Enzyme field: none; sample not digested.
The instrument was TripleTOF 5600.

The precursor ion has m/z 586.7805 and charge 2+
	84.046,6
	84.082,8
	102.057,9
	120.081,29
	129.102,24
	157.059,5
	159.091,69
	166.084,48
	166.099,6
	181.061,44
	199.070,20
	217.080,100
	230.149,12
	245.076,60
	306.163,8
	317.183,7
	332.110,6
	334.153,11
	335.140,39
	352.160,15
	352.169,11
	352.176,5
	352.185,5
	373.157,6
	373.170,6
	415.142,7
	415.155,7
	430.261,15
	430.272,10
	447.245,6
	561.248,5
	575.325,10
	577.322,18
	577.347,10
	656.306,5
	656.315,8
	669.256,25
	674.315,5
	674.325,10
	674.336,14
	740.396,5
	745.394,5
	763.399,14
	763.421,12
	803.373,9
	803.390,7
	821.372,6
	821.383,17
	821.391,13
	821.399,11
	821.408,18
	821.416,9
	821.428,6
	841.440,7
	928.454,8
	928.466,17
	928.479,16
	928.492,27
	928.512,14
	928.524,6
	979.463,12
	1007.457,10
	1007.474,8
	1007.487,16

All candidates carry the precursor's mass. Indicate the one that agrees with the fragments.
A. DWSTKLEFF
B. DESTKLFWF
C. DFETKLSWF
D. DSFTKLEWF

The answer is DESTKLFWF, option B. For the b and y ions, the match counts are 2 for A, 11 for B, 4 for C and 4 for D.

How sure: very strong, 99%
Peak annotations: 84.05 immonium E-H2O, 84.08 immonium K-NH3, 102.06 immonium E, 120.08 immonium F, 159.09 immonium W, 166.08 y1, 217.08 a2, 230.15 TK internal, 245.08 b2, 317.18 STK internal, 332.11 b3, 334.15 y2-H2O, 352.17 y2, 415.14 b4-H2O, 430.26 STKL internal, 447.25 LFW internal, 561.25 b5, 575.33 KLFW internal, 656.32 b6-H2O, 674.34 b6, 740.40 y5, 803.39 b7-H2O, 821.41 b7, 841.44 y6, 928.49 y7, 1007.49 b8